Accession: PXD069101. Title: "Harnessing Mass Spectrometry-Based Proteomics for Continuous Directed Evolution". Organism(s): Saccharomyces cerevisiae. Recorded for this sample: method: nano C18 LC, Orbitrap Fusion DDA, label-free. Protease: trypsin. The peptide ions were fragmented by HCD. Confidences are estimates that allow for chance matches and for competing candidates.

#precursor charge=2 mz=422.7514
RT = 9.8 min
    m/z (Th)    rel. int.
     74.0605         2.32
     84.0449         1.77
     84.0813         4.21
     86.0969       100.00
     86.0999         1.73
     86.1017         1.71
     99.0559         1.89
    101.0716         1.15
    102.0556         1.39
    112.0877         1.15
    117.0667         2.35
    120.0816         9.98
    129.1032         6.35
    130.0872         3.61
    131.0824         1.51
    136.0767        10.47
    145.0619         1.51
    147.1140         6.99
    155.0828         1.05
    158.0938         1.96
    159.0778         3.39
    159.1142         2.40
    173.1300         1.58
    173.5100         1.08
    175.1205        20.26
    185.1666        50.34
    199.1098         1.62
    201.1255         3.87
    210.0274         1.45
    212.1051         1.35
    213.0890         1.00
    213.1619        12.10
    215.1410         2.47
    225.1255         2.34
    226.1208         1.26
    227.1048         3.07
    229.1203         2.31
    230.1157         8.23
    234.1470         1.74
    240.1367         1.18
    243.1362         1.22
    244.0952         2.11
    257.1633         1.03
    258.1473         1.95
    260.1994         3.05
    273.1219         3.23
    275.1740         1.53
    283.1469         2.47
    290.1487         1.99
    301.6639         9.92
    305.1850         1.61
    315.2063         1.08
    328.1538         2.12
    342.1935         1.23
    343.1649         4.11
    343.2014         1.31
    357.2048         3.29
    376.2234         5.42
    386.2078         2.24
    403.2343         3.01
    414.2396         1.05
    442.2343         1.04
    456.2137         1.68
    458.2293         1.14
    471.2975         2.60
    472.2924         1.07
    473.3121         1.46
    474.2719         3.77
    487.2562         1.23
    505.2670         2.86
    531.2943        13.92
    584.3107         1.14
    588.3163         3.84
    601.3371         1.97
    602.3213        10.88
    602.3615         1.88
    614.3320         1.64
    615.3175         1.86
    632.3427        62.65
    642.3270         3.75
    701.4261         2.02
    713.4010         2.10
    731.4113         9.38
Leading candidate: IVTGALDR
Estimated confidence: 0.99
Also possible: none in contention
Mods: none
Chemical formula: C36H65N11O12
Calculated monoisotopic mass: 843.4814 Da
Precursor error: +8.1 ppm
Share of listed intensity explained: 68%
Cleavages seen: 7 of 7
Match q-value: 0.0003
Protein: Uracil phosphoribosyltransferase (FUR1, P18562)
Position in protein: 187-194
Taxon: Saccharomyces cerevisiae
Assigned peaks:
- 86.0969: Imm-L/I
- 632.3427: y6
- 185.1666: a2
- 175.1205: y1
- 531.2943: y5
- 213.1619: b2
- 731.4113: y7
- 230.1157: TGA internal
- 201.1255: VT internal
- 474.2719: y4
- 159.0778: TG internal
- 357.2048: y7-H2O(2+)
- 273.1219: y2-NH3
- 403.2343: y3
- 74.0605: Imm-T
- 229.1203: LD internal
- 386.2078: y3-NH3
- 713.4010: y7-H2O
- 290.1487: y2
- 158.0938: y1-NH3
- 258.1473: VTG internal
- 615.3175: y6-NH3
- 614.3320: y6-H2O
- 173.1300: VT-CO internal
- 131.0824: TG-CO internal
- 212.1051: TGA-H2O internal
- 343.2014: TGAL internal
- 240.1367: VTG-H2O internal
- 112.0877: Imm-R-NH3
- 414.2396: precursor-NH3(2+)